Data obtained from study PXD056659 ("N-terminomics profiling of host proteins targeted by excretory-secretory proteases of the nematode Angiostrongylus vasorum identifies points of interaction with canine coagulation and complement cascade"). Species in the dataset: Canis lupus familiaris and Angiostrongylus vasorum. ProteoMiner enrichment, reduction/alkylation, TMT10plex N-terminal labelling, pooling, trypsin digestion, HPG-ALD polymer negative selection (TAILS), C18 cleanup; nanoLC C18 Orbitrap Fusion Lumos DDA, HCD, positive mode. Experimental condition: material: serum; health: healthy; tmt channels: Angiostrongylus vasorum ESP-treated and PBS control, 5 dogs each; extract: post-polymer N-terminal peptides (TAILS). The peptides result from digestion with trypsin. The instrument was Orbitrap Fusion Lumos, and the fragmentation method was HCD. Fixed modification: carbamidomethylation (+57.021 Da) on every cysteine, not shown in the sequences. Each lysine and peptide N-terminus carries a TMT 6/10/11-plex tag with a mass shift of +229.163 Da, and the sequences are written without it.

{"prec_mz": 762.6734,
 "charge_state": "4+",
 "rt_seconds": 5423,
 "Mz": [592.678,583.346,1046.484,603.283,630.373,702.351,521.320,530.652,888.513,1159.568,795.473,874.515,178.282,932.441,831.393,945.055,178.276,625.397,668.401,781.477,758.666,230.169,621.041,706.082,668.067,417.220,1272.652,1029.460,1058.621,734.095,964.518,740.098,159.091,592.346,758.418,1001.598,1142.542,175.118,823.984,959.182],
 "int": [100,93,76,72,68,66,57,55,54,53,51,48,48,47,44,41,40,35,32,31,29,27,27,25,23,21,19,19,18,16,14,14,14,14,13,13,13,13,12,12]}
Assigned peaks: 159.09: immonium W, 175.12: y1+, 230.17: tag ion, 417.22: y3+, 530.65: b8+++, 592.68: b9+++, 603.28: y5+, 625.40: b5++, 630.37: b10+++, 668.07: b11+++, 668.40: b11+++ iso1, 702.35: y6+, 706.08: b12+++, 758.42: p-NH3++++, 758.67: p-NH3++++ iso1, 795.47: b8++, 831.39: y7+, 874.52: b4-H2O+, 888.51: b9++, 932.44: y8+, 945.06: b10++, 1001.60: b11++, 1029.46: y9-NH3+, 1046.48: y9+, 1058.62: b12++, 1142.54: y10-NH3+, 1159.57: y10+, 1272.65: y11+
Interpretation: MKSSKPGWWLLNTEVGENQR [99%]
Precursor neutral mass: 3046.664 Da
Stretches of unproven order: M1-K5, P6-W8, G16-E17, N18-Q19